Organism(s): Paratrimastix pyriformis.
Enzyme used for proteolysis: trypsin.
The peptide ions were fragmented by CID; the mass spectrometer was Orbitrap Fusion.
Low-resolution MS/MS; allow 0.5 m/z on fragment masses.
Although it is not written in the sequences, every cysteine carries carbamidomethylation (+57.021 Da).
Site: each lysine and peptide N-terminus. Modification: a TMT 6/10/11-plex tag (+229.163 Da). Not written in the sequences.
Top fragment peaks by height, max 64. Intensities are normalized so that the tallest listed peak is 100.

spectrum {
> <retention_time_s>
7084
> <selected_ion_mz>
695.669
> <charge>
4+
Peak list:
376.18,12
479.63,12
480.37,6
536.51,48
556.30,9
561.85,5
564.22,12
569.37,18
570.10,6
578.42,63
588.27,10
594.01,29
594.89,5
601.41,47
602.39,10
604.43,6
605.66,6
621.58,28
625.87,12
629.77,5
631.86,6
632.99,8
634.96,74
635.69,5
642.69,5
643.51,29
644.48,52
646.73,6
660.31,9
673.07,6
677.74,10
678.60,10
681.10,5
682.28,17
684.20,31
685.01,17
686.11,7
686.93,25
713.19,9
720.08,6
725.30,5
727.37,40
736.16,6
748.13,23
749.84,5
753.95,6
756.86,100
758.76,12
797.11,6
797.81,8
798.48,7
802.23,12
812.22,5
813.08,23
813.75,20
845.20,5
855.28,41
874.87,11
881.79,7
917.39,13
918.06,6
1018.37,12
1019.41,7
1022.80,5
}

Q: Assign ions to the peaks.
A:
mz,ion
376.18,y1
536.51,y5(2+) or y10-18(3+)
569.37,b9-18(2+)
578.42,b9(2+)
588.27,y11(3+)
594.01,y6(2+)
601.41,y3
602.39,y3+i
625.87,b10-18(2+)
634.96,b10(2+)
643.51,y7(2+)
644.48,b4
660.31,y13(3+)
682.28,b11-18(2+)
727.37,b16(3+)
756.86,y9(2+)
802.23,b6 or b18(3+)
813.08,y10(2+)
855.28,b14(2+)
881.79,y11(2+)
917.39,b7
1018.37,b8
1019.41,b8+i

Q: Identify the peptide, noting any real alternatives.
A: LVSDGTDTHLILVDLKPQK (confidence 99%)

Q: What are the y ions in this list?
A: y1, y3, y6, y7, y9, y10, y11 and y13.

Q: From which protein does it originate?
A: Serine hydroxymethyltransferase (PAPYR_1430, M4QUY1), residues 347 to 365.